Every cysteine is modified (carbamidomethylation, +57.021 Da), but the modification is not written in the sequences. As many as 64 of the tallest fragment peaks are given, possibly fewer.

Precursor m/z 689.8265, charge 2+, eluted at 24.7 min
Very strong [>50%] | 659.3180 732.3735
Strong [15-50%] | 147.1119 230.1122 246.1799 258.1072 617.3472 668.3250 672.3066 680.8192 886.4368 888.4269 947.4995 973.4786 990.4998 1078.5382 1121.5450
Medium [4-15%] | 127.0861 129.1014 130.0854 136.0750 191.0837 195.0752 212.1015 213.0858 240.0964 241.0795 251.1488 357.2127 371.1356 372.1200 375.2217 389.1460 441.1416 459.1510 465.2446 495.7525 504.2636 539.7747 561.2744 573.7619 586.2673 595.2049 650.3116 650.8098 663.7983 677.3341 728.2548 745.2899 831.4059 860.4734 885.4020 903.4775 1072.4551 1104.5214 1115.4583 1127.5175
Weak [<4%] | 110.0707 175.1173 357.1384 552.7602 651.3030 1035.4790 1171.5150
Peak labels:
y1 147.11
y2 246.18
y3 375.22
y4 504.26
y5 617.35
y6 732.37
y7 903.48
y8 990.50
y8^2+ 495.75
y9 1121.55
y9^2+ 561.27
b2 258.11
b3 389.15
y1-H2O 129.10
y1-NH3 130.09
y3-H2O 357.21
y8-NH3 973.48
y9-NH3 1104.52
y9-NH3^2+ 552.76
b2-H2O 240.10
b2-NH3 241.08
b3-H2O 371.14
b3-NH3 372.12
b4-NH3 459.15
b9-H2O 1115.46
a2 230.11
p-H2O^2+ 680.82
Best match: QEMSK(carb)DLEEVK
Probability correct: 90%
Other candidates: none found
PTMs: carbamylation on K5
Calculated mass: 1377.6446 Da
Mass error: -4.5 ppm
Share of listed intensity explained: 52%
Bond coverage: 9 of 10
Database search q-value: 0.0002
From protein: Apolipoprotein A-I (APOA1, P02647)
Protein positions: 108-118
Taxon: Homo sapiens
Observed mass: 1377.638 Da
Order taken from the database: Q1-E2

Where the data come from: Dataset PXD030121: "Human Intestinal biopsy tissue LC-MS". This sample is of Homo sapiens origin. Conditions of this sample: material: colon biopsy tissue; clinical group: severe ulcerative colitis; treatment: none (no infliximab history). The digestion used trypsin. Acquisition details: instrument Orbitrap Exploris 480, fragmentation HCD.